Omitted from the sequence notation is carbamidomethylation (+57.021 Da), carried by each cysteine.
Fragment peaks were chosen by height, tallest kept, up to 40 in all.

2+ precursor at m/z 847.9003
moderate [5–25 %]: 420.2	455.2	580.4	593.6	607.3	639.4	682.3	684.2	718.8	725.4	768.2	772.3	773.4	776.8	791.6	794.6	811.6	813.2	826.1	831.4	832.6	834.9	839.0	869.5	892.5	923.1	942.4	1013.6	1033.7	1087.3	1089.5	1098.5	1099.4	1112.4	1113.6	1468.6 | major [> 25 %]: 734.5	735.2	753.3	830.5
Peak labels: y(4) 420.2, y(7) 753.3, y(9) 1013.6, y(10) 1112.4, y(13)^2 734.5, y(14)^2 791.6, b(6) 682.3, b(7) 811.6, b(8) 942.4, b(9) 1089.5, y(13)-H2O^2 725.4, precursor-H2O^2 839.0
Candidate: INPEEVEMFADTTAK
Est. probability: 0.99
Mods: none; Theoretical neutral mass: 1693.7869 Da; Share of listed intensity explained: 47%; Bonds covered: 8 of 14; From protein: Acetyl-CoA carboxylase (KP509_39G027900, A0A8T2Q013); Protein positions: 1988-2002; Order not shown by the fragments: P3-E5, A10-D11, T12-K15

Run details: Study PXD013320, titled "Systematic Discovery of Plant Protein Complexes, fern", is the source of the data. Sample source (organism): Ceratopteris richardii. The protein sample was treated with trypsin for digestion. Acquired on Orbitrap Fusion. Fragment masses are of low resolution, good to about 0.5 m/z.